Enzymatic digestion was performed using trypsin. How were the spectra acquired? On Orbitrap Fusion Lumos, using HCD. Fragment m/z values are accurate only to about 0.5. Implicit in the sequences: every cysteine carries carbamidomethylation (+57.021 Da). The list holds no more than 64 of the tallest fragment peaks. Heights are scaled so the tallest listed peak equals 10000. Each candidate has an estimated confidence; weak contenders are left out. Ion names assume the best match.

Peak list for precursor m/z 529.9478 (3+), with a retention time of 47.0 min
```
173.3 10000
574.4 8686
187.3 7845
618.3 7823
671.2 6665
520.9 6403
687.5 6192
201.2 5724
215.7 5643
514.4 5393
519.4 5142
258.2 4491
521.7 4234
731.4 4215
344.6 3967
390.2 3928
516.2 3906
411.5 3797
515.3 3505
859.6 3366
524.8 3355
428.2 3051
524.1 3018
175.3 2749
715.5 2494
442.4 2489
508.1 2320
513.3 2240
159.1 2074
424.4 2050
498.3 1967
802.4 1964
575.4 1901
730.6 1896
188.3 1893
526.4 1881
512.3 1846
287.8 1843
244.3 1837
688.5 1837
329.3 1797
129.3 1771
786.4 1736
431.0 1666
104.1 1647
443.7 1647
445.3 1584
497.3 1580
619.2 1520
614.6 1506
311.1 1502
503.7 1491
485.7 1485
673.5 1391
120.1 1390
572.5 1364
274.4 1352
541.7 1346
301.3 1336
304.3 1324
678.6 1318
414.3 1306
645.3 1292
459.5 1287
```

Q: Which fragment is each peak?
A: 175.3 (y1 +R); 274.4 (y2 +V); 574.4 (y4 +YH); 287.8 (y4^2+); 687.5 (y5 +L); 786.4 (y6 +V); 459.5 (y7^2+ +M); 730.6 (y12^2+); 244.3 (b2 +KD); 428.2 (b4 +IA); 802.4 (b7 +QDM); 329.3 (a3); 411.5 (y3 or y10^3+); 508.1 (b9^2+ or y8-18^2+); 524.1 (precursor-18^3+); 104.1 (imm. M); 575.4 (y4 iso1); 688.5 (y5 iso1)

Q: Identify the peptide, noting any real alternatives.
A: KDIAQDMVLYHVR
How sure: high

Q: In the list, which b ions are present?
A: b2, b4 and b7.